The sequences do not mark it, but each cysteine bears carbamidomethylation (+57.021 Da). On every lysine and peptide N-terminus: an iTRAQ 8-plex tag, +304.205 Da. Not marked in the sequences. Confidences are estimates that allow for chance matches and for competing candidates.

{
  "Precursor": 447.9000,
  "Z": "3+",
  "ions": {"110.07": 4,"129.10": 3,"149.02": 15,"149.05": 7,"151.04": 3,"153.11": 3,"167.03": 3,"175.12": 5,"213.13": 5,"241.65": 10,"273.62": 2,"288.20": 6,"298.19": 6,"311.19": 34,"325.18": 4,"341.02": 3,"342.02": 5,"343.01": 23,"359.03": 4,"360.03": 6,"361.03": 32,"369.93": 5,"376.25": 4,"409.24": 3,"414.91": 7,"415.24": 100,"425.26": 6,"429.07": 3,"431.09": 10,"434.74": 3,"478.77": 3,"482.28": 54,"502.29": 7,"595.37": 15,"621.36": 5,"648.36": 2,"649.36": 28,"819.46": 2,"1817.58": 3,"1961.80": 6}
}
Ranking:
* AGS[+79.9663]FLGHIR (confident, 99%)
Molecular formula: C50[13C]7H93N17[15N]O17P | Error: -9.5 ppm | Cleavages seen: 6 of 8 | Residues whose order the peaks leave open: G2-F4
Assignments:
Imm-H	110.07
y1	175.12
y3^2	213.13
y4^2	241.65
y2	288.20
y5^2	298.19
b1	376.25
parent-98^3	415.24
y3	425.26
y8-98^2	434.74
b7-98^2	478.77
y4	482.28
b3-98	502.29
y5	595.37
b4-98	649.36
b6-98	819.46

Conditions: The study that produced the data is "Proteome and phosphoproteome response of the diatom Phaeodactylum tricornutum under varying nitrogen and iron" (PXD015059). This one is from Phaeodactylum tricornutum. Conditions of this sample: material: cells; fraction: fraction 2. Instrument of acquisition: LTQ Orbitrap Velos.